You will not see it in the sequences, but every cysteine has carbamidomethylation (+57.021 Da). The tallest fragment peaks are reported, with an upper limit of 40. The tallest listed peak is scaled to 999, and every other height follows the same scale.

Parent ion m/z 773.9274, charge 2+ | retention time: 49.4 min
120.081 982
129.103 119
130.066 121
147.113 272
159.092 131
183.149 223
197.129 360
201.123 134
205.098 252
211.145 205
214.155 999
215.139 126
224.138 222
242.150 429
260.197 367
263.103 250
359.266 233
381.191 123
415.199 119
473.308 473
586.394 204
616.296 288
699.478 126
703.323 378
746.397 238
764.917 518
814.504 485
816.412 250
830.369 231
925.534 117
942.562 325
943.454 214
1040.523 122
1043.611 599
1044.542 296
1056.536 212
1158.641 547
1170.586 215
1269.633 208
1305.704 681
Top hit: QLFDTQDLINVLK
Confidence: 99%
Other contenders: n/a
Molecular formula: C70H115N17O22; Mass error: -0.0 ppm; Protein: FAST kinase domain-containing protein 5, mitochondrial (FASTKD5, Q7L8L6); Position in protein: 199-211; Neutral mass: 1545.840 Da; Order taken from the database: Q1-L2
Marked peaks:
120.081 immonium F
129.103 y1-18
147.113 y1
214.155 a2
224.138 b2-18
242.150 b2
260.197 y2
263.103 internal FD
359.266 y3
473.308 y4
586.394 y5
699.478 y6
764.917 precursor-18(2+)
814.504 y7
830.369 b7-18
925.534 y8-17
942.562 y8
943.454 b8-18
1043.611 y9
1056.536 b9-18
1158.641 y10
1170.586 b10-18
1305.704 y11

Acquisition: The analysed material came from Homo sapiens. Conditions of this sample: run type: fraction series; strain: Hep3B; material: cells; health: hepatocellular carcinoma; method: Q Exactive, data-dependent LC-MS/MS; fraction: fraction 14. Which fragmentation method? HCD.